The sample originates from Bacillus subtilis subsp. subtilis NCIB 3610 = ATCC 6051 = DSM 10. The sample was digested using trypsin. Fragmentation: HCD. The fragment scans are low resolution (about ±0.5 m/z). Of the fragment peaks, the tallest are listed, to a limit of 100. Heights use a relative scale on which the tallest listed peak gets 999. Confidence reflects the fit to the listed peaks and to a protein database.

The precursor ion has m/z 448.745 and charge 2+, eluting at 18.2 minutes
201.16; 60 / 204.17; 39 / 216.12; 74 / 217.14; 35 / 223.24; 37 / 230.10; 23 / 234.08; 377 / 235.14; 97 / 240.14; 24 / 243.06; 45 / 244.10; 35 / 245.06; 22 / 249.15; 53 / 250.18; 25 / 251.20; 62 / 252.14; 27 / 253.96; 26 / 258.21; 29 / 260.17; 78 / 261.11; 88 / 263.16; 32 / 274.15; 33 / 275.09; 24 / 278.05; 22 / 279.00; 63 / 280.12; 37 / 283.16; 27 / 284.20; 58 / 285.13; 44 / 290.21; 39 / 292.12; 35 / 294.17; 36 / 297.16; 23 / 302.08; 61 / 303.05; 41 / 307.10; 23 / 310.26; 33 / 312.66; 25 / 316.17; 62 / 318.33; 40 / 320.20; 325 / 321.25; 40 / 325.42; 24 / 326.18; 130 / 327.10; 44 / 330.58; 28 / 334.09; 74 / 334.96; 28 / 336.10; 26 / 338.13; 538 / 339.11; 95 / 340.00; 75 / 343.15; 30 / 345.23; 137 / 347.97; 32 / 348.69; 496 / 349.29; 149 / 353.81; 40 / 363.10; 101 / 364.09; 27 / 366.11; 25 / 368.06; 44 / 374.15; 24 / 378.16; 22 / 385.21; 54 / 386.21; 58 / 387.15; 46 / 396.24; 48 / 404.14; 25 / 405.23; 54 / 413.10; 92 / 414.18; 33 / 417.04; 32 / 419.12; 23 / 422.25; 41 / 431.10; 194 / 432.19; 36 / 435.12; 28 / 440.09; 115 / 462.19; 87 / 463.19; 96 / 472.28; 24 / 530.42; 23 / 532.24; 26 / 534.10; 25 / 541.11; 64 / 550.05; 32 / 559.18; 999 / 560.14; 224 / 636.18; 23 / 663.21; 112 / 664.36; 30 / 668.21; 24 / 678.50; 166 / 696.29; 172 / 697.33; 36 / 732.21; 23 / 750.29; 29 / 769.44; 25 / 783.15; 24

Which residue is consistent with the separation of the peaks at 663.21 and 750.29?
The spacing of 87.08 matches serine (S), whose residue mass is 87.03.

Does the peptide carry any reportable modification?
None.

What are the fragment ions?
234.08 y(2) +SK | 363.10 y(3) +E | 462.19 y(4) +V | 559.18 y(5) +P | 696.29 y(6) +H | 348.69 y(6)^2 | 338.13 b(3) +SLH | 435.12 b(4) +P | 663.21 b(6) +VE | 750.29 b(7) +S | 320.20 b(3)-H2O | 364.09 y(3) 13C | 560.14 y(5) 13C | 664.36 b(6) 13C | 697.33 y(6) 13C

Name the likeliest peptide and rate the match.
{"SLHPVESK": 0.99}

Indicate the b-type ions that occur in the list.
b3, b4, b6 and b7.

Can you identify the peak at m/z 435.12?
m/z 435.12 is assigned as b(4), that is, the first 4 residues (SLHP), charge 1+.